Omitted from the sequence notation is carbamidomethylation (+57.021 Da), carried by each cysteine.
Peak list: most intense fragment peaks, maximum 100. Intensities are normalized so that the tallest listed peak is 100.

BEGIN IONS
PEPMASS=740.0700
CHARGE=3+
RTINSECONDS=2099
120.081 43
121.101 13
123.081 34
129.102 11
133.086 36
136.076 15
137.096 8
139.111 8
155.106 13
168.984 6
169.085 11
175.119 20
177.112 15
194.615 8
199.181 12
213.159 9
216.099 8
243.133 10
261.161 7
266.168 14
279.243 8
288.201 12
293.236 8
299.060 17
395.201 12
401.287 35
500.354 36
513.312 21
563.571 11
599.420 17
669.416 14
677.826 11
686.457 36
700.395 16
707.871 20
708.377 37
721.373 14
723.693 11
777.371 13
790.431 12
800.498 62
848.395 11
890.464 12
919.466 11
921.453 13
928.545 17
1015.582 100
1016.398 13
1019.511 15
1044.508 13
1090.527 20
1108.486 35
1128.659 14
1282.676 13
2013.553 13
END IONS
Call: (carb)-KFESEILEAISQNSVVIIR, 90%
Modified residues: carbamylation on the N-terminus
Formula: C98H164N26O32
Theoretical neutral mass: 2217.2005 Da
Error: -5.6 ppm
Explained intensity: 48%
Source protein: ATP-dependent RNA helicase A (DHX9, Q08211)
Position in protein: 392-410
Organism: Homo sapiens
Precursor neutral mass: 2217.188 Da
Residues the ladder does not order: K1-I6
Peaks accounted for: 175.119 (y1) | 288.201 (y2) | 401.287 (y3) | 500.354 (y4) | 599.420 (y5) | 686.457 (y6) | 800.498 (y7) | 928.545 (y8) | 1015.582 (y9) | 1128.659 (y10) | 777.371 (b6) | 890.464 (b7) | 1019.511 (b8) | 1090.527 (b9) | 669.416 (y6-NH3) | 216.099 (b3-NH3++) | 213.159 (internal VI) | 243.133 (internal EI) | 120.081 (imm F)

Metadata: The origin of the sample is Homo sapiens. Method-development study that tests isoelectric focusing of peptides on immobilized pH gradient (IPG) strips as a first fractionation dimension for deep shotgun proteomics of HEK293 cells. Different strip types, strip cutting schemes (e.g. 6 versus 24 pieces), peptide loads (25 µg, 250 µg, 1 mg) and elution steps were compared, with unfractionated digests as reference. Sample conditions: run type: fraction series; strain: HEK293; material: cells; fraction: 08. Proteins were proteolysed with trypsin. Spectra were acquired by HCD fragmentation.